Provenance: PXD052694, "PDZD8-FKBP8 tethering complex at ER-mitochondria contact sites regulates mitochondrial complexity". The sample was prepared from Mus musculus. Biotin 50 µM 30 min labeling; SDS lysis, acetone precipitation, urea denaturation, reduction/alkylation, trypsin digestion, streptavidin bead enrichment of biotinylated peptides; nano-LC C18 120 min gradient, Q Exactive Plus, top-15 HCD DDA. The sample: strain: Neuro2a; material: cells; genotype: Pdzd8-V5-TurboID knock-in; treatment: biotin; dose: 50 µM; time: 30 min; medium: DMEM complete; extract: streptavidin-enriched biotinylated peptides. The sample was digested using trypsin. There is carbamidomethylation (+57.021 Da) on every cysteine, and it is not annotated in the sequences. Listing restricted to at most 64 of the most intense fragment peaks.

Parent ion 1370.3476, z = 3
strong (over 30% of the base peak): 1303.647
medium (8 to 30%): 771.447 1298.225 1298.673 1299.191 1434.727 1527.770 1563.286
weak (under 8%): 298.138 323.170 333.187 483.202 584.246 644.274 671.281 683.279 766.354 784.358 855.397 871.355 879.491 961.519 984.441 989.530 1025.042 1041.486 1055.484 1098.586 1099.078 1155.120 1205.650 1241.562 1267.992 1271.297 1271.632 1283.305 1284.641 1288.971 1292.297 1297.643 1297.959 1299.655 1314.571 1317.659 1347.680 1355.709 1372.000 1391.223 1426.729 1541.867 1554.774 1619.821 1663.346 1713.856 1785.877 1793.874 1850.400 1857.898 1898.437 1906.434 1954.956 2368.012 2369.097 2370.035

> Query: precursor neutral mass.
4108.021 Da, calculated as (m/z − 1.00728) × 3.

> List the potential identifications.
AEPPQCTSLAWSADGQTLFAGYTDNLVRVWQVTIGTR (0.99)

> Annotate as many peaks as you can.
- b3, 298.138
- int(PPQ), 323.170
- y3, 333.187
- int(PPQC), 483.202
- int(PPQCT), 584.246
- int(PPQCTS), 671.281
- b6, 683.279
- y13^2, 771.447
- b8, 871.355
- y15^2, 879.491
- b9, 984.441
- y17^2, 989.530
- y18^2, 1025.042
- b10, 1055.484
- y19^2, 1098.586
- y20^2, 1155.120
- y21^2, 1205.650
- b11, 1241.562
- y34^3, 1271.297
- y34^3+i, 1271.632
- y35^3, 1303.647
- y24^2, 1355.709
- y25^2, 1391.223
- y26^2, 1434.727
- y27^2, 1527.770
- y13, 1541.867
- y28-NH3^2, 1554.774
- y28^2, 1563.286
- y29^2, 1619.821
- y30^2, 1663.346
- y31^2, 1713.856
- y32^2, 1793.874
- y33^2, 1857.898
- y34^2, 1906.434
- y35^2, 1954.956